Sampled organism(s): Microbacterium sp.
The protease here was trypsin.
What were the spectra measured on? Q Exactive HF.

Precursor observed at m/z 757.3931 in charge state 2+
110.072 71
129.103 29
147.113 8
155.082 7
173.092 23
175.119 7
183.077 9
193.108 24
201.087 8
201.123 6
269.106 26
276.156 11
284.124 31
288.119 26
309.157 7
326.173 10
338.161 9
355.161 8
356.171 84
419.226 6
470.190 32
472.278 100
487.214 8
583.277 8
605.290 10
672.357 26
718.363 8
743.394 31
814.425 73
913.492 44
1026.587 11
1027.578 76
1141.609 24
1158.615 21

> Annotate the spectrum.
129.10: y1-H2O
147.11: y1
173.09: a2
183.08: b2-H2O
201.09: b2
276.16: y2
284.12: b3-H2O
288.12: internal TAD
326.17: internal EPV
355.16: b4-H2O
470.19: b5-H2O
472.28: y4
583.28: b6-H2O
672.36: y6
743.39: y7
814.43: y8
913.49: y9
1026.59: y10
1141.61: y11

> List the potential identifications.
EATADLVAAAEPVEK
Estimated confidence: almost certain
Likely interfering peptide: FAHMPLVLGETGNK (2+, m/z 757.39): b3 356.17, y4 419.23, b4 487.21, y6 605.29, y10 1027.58, y11 1158.62